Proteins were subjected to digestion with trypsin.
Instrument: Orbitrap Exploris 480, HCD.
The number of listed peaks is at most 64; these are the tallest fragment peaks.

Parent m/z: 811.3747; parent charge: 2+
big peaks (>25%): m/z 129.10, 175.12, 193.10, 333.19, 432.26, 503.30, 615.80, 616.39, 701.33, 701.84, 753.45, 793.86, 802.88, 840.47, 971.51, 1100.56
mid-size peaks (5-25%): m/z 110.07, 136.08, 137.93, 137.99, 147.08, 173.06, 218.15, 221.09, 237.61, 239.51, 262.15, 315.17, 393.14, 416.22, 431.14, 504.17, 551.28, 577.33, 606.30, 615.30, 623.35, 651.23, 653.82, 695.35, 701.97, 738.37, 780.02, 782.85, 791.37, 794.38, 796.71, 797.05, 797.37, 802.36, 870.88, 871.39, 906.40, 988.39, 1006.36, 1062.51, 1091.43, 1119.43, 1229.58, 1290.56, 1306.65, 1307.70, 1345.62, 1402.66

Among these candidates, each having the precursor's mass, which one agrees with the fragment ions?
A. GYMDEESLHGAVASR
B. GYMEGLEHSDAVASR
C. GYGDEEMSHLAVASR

C.

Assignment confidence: very high
Assigned peaks:
Imm-H 110.07
Imm-Y 136.08
int GD 173.06
y1 175.12
a2 193.10
b2 221.09
y2 262.15
y3 333.19
b4 393.14
int GDEE 431.14
y4 432.26
y5 503.30
b5-H2O 504.17
y11-H2O++ 606.30
y11++ 615.30
y6 616.39
b6 651.23
y13++ 701.33
y7 753.45
y14++ 782.85
p-H2O++ 802.36
y8 840.47
y9 971.51
b9 1006.36
y10 1100.56
b10 1119.43
y11 1229.58